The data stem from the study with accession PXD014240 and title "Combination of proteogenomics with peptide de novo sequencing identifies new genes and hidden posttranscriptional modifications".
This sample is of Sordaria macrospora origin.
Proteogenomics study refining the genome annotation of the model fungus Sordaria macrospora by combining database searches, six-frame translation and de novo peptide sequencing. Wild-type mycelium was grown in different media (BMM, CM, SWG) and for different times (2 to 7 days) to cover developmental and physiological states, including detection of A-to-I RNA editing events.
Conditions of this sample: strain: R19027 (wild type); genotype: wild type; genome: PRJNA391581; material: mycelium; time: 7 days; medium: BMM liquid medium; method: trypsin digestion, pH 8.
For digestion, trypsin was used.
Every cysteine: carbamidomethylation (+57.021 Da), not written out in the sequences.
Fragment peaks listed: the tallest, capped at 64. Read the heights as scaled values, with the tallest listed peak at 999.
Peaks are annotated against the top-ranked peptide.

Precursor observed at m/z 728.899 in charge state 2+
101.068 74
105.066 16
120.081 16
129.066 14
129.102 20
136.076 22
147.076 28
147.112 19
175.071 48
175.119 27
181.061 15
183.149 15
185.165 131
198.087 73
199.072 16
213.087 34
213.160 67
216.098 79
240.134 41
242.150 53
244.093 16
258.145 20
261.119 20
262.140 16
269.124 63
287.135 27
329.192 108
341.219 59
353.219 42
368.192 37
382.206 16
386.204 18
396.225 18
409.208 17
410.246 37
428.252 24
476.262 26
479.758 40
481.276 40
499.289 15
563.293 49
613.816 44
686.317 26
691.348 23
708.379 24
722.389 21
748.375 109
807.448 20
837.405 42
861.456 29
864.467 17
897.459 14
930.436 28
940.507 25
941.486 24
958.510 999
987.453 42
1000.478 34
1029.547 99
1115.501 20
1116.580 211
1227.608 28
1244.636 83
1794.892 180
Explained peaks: y1 +R at 175.12; y3 +PG at 329.19; y4 +F at 476.26; y5 +S at 563.29; y6 +Q at 691.35; y7 +G at 748.38; y8 +L at 861.46; y9 +P at 958.51; y9^2+ at 479.76; y10 +A at 1029.55; y11 +S at 1116.58; y12 +Q at 1244.64; b2 +VI at 213.16; b3 +Q at 341.22; b4 +S at 428.25; b5 +A at 499.29; y9-H2O at 940.51; y9-NH3 at 941.49; y12-NH3 at 1227.61; y12-H2O^2+ at 613.82; b5-H2O at 481.28; a2 at 185.17; internal-QS-H2O at 198.09; internal-QS at 216.10; internal-IQ at 242.15; internal-QSA-H2O at 269.12; internal-QSA at 287.14; internal-LGQS at 386.20; internal-PLGQ at 396.23; immonium F at 120.08
Hits: {"VIQSAPLGQSFPGR": 0.99}
Monoisotopic mass: 1455.7834 Da
Intensity explained: 71%
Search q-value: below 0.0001
Species: Sordaria macrospora
Precursor neutral mass: 1455.783 Da